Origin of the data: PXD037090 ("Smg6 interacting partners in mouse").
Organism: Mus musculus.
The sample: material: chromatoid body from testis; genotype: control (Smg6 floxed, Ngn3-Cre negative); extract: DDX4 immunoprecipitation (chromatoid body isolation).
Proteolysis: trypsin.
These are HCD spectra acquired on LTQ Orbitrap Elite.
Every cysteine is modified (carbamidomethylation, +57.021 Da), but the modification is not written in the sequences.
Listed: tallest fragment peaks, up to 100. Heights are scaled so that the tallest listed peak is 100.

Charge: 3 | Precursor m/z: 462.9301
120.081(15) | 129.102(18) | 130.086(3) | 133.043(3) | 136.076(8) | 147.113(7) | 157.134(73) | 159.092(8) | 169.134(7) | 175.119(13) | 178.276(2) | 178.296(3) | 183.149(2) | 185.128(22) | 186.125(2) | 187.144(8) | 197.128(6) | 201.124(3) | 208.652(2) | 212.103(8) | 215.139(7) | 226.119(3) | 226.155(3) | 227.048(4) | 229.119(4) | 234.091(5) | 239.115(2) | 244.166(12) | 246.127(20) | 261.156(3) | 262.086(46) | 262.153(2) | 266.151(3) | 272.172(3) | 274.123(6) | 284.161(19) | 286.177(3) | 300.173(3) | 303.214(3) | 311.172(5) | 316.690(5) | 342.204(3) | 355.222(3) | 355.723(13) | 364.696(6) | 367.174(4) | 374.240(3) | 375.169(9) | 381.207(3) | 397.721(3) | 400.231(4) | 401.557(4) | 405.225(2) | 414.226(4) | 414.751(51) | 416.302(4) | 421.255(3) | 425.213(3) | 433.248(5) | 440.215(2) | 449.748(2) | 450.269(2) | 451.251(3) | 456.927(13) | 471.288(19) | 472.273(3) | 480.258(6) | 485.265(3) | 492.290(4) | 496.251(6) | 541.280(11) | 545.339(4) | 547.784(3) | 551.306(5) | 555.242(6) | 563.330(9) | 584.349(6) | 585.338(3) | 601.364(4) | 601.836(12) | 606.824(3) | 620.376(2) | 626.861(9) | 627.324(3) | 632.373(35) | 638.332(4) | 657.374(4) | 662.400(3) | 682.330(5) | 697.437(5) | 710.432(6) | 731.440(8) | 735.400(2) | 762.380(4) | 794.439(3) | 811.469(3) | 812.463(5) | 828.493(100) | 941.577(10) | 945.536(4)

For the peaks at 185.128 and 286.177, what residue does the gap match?
The separation is 101.049, consistent with threonine (T) at residue mass 101.048.

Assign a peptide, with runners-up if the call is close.
ALTCIPVSELKR
Reliability: 99%

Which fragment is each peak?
{"y1": 175.119, "y2": 303.214, "y3": 416.302, "y3²⁺": 208.652, "y4": 545.339, "y5": 632.373, "y5²⁺": 316.690, "y6": 731.440, "y7": 828.493, "y7²⁺": 414.751, "y8": 941.577, "y8²⁺": 471.288, "y9²⁺": 551.306, "y10²⁺": 601.836, "y10³⁺": 401.557, "b2": 185.128, "b3": 286.177, "y7-NH3": 811.469, "b5-H2O": 541.280, "b6-H2O": 638.332, "a2": 157.134, "precursor-H2O³⁺": 456.927, "internal-PV-CO": 169.134, "internal-LT-CO": 187.144, "internal-PV": 197.128, "internal-LT": 215.139, "internal-TC-CO": 234.091, "internal-CI-CO": 246.127, "internal-TC": 262.086, "internal-PVS-H2O": 266.151, "internal-CI": 274.123, "internal-PVS": 284.161, "internal-LTC": 375.169, "immonium C(cam)": 133.043}
Further peaks fit a co-eluting peptide: AIKKPIDFVLNK [z=3] - y1 147.113, y2 261.156, y3 374.240, y5 620.376, y6 735.400, y8 945.536